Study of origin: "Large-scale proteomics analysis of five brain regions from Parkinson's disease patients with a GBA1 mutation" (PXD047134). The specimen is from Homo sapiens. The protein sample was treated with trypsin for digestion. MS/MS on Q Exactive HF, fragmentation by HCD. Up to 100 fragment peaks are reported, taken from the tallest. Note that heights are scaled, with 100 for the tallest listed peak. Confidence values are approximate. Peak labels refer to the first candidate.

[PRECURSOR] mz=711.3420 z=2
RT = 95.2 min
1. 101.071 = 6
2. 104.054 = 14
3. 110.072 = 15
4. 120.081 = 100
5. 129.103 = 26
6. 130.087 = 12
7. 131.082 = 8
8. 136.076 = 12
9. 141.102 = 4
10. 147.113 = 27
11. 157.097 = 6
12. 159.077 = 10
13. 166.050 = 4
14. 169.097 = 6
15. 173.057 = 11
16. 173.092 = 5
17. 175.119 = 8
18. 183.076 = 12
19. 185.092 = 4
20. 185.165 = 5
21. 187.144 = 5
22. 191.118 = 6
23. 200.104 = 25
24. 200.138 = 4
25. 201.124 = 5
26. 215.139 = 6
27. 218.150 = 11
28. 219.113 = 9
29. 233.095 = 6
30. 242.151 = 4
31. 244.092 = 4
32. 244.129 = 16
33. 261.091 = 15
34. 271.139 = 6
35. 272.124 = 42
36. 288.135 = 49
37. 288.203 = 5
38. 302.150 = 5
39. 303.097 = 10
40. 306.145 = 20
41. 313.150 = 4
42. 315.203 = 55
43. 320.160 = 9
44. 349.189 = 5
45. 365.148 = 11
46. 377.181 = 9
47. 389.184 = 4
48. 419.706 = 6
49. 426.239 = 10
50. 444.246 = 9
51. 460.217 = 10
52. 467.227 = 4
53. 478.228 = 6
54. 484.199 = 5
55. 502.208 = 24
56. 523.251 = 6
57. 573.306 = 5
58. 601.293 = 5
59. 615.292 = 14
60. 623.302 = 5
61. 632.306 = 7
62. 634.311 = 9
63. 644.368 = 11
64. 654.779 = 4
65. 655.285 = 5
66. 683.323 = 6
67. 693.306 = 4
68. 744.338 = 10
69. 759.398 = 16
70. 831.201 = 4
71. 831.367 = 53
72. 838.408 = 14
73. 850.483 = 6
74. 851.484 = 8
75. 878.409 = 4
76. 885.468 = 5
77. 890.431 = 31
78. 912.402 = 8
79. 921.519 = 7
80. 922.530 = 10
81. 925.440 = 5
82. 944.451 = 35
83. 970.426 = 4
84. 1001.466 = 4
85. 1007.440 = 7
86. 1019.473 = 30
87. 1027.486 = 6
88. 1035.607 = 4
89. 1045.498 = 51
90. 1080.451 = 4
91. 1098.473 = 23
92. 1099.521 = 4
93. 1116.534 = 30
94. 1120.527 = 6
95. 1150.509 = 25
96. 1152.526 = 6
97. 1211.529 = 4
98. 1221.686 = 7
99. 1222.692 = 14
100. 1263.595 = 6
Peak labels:
120.081 → imm F
831.367 → y7
1045.498 → y9
288.135 → b3-H2O
944.451 → y8
1116.534 → y10
147.113 → y1
129.103 → y1-H2O
502.208 → y4
306.145 → b3
244.129 → y2-H2O
110.072 → imm H
615.292 → y5
130.087 → y1-NH3
365.148 → y3
159.077 → b2
460.217 → b5-H2O
744.338 → y6
219.113 → FA internal
320.160 → TFA internal
377.181 → b4
131.082 → a2
632.306 → y11^2
523.251 → y9^2
191.118 → FA-CO internal
1027.486 → y9-H2O
478.228 → b5
1263.595 → y11
215.139 → TL internal
349.189 → a4
573.306 → b6-H2O
201.124 → LS internal
173.092 → AT internal
187.144 → TL-CO internal
623.302 → y11-H2O^2
484.199 → y4-H2O
302.150 → TFA-H2O internal
467.227 → SELH internal
First choice: GTFATLSELHCDK (prob. 0.99)
Modifications: none
Elemental formula: C61H96N16O21S
Calculated mass: 1420.6657 Da
Error: +2.7 ppm
Cleavages seen: 10 of 12
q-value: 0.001
Protein: Hemoglobin subunit beta (HBB, P68871)
Precursor neutral mass: 1420.669 Da
Order not shown by the fragments: G1-T2, C11-D12